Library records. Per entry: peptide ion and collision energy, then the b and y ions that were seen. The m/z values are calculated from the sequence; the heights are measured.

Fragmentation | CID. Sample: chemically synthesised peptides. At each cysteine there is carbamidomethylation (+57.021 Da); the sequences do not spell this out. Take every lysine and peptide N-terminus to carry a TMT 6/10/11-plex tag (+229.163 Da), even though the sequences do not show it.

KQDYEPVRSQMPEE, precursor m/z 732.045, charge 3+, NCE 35
(294.218 2%) [b1²⁺]
(358.247 6%) [b2²⁺]
(374.156 13%) [y3]
(415.760 100%) [b3²⁺]
(497.292 5%) [b4²⁺]
(505.196 3%) [y4]
(561.813 44%) [b5²⁺]
(587.428 3%) [b1]
(601.280 5%) [y10²⁺]
(610.340 3%) [b6²⁺]
(659.874 8%) [b7²⁺]
(682.811 1%) [y11²⁺]
(715.487 2%) [b2]
(720.287 2%) [y6]
(737.925 3%) [b8²⁺]
(781.441 3%) [b9²⁺]
(830.514 9%) [b3]
(845.470 29%) [b10²⁺]
(876.388 2%) [y7]
(910.990 49%) [b11²⁺]
(975.456 1%) [y8]
(993.577 2%) [b4]
(1024.038 10%) [b13²⁺]
(1072.509 21%) [y9]
(1122.620 5%) [b5]
(1201.552 2%) [y10]
(1364.615 20%) [y11]

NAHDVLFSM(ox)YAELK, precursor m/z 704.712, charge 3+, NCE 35
(276.658 2%) [b3²⁺]
(334.172 22%) [b4²⁺]
(344.213 3%) [b1]
(345.223 3%) [y4²⁺]
(376.276 66%) [y1]
(383.706 30%) [b5²⁺]
(415.250 7%) [b2]
(426.755 5%) [y5²⁺]
(489.360 50%) [y2]
(500.273 9%) [y6²⁺]
(513.782 14%) [b7²⁺]
(543.789 7%) [y7²⁺]
(552.309 6%) [b3]
(557.298 10%) [b8²⁺]
(617.323 10%) [y8²⁺]
(618.402 53%) [y3]
(630.816 19%) [b9²⁺]
(667.336 13%) [b4]
(673.865 35%) [y9²⁺]
(689.440 40%) [y4]
(712.348 34%) [b10²⁺]
(723.399 4%) [y10²⁺]
(747.866 37%) [b11²⁺]
(766.405 16%) [b5]
(780.913 9%) [y11²⁺]
(812.387 100%) [b12²⁺]
(849.442 6%) [y12²⁺]
(852.503 29%) [y5]
(868.929 66%) [b13²⁺]
(879.489 21%) [b6]
(884.961 7%) [y13²⁺]
(999.538 7%) [y6]
(1026.557 14%) [b7]
(1086.570 12%) [y7]
(1113.589 4%) [b8]
(1233.639 5%) [y8]

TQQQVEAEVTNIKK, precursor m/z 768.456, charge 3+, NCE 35
(331.218 18%) [b1]
(367.270 7%) [y2²⁺]
(376.276 39%) [y1]
(423.812 32%) [y3²⁺]
(459.276 25%) [b2]
(480.834 43%) [y4²⁺]
(531.358 57%) [y5²⁺]
(580.892 100%) [y6²⁺]
(587.335 36%) [b3]
(645.413 18%) [y7²⁺]
(680.932 54%) [y8²⁺]
(715.394 57%) [b4]
(733.534 71%) [y2]
(745.453 25%) [y9²⁺]
(794.987 36%) [y10²⁺]
(814.462 46%) [b5]
(846.618 18%) [y3]
(859.017 32%) [y11²⁺]
(923.046 14%) [y12²⁺]
(943.505 54%) [b6]
(960.661 29%) [y4]
(964.546 75%) [b13²⁺]
(987.075 43%) [y13²⁺]
(1014.542 21%) [b7]
(1061.708 54%) [y5]
(1143.584 54%) [b8]
(1160.777 14%) [y6]
(1242.653 18%) [b9]
(1289.819 7%) [y7]
(1343.700 7%) [b10]
(1360.856 7%) [y8]
(1457.743 4%) [b11]
(1489.899 11%) [y9]
(1570.827 4%) [b12]

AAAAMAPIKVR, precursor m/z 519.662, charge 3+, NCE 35
(175.119 24%) [y1]
(274.187 5%) [y2]
(301.207 19%) [b1]
(316.226 2%) [y3²⁺]
(372.244 19%) [b2]
(372.768 5%) [y4²⁺]
(421.295 78%) [y5²⁺]
(443.282 49%) [b3]
(456.813 25%) [y6²⁺]
(522.333 2%) [y7²⁺]
(557.852 19%) [y8²⁺]
(593.371 39%) [y9²⁺]
(628.889 73%) [y10²⁺]
(631.445 8%) [y3]
(642.399 90%) [b9²⁺]
(645.359 76%) [b5]
(691.933 100%) [b10²⁺]
(716.396 68%) [b6]
(744.529 7%) [y4]
(841.582 59%) [y5]
(912.619 17%) [y6]
(926.533 3%) [b8]
(1043.660 10%) [y7]
(1114.697 5%) [y8]
(1185.734 2%) [y9]

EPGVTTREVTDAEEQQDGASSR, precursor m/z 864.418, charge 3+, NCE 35
(349.183 1%) [y3]
(359.213 22%) [b1]
(360.667 2%) [y7²⁺]
(420.220 1%) [y4]
(456.266 1%) [b2]
(477.242 65%) [y5]
(485.780 5%) [b7²⁺]
(513.287 3%) [b3]
(550.301 2%) [b8²⁺]
(592.269 3%) [y6]
(599.835 2%) [b9²⁺]
(612.355 6%) [b4]
(646.771 2%) [y12²⁺]
(650.359 4%) [b10²⁺]
(707.872 100%) [b11²⁺]
(713.403 4%) [b5]
(720.327 5%) [y7]
(743.391 7%) [b12²⁺]
(746.829 1%) [y14²⁺]
(807.912 18%) [b13²⁺]
(811.350 23%) [y15²⁺]
(814.451 13%) [b6]
(848.386 20%) [y8]
(872.434 10%) [b14²⁺]
(889.401 5%) [y16²⁺]
(936.463 4%) [b15²⁺]
(939.925 2%) [y17²⁺]
(977.428 12%) [y9]
(990.449 3%) [y18²⁺]
(1000.492 4%) [b16²⁺]
(1039.983 2%) [y19²⁺]
(1058.006 82%) [b17²⁺]
(1068.494 6%) [y20²⁺]
(1086.516 5%) [b18²⁺]
(1099.594 5%) [b8]
(1106.471 5%) [y10]
(1117.020 88%) [y21²⁺]
(1122.035 7%) [b19²⁺]
(1165.551 2%) [b20²⁺]
(1177.508 63%) [y11]
(1198.663 1%) [b9]
(1209.067 9%) [b21²⁺]
(1292.535 2%) [y12]
(1393.583 2%) [y13]
(1414.738 2%) [b11]
(1492.651 2%) [y14]
(1621.694 3%) [y15]

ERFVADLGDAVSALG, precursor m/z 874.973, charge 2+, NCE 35
(359.213 3%) [b1]
(515.314 3%) [b2]
(530.803 4%) [b7²⁺]
(559.314 3%) [b8²⁺]
(616.827 83%) [b9²⁺]
(652.346 45%) [b10²⁺]
(662.382 1%) [b3]
(701.880 72%) [b11²⁺]
(745.396 66%) [b12²⁺]
(761.451 5%) [b4]
(780.915 79%) [b13²⁺]
(802.430 8%) [y9]
(832.488 7%) [b5]
(837.457 100%) [b14²⁺]
(947.515 61%) [b6]
(1060.599 7%) [b7]
(1117.620 3%) [b8]
(1232.647 12%) [b9]
(1303.684 9%) [b10]
(1390.733 1%) [y14]
(1402.753 11%) [b11]
(1489.785 1%) [b12]
(1560.822 4%) [b13]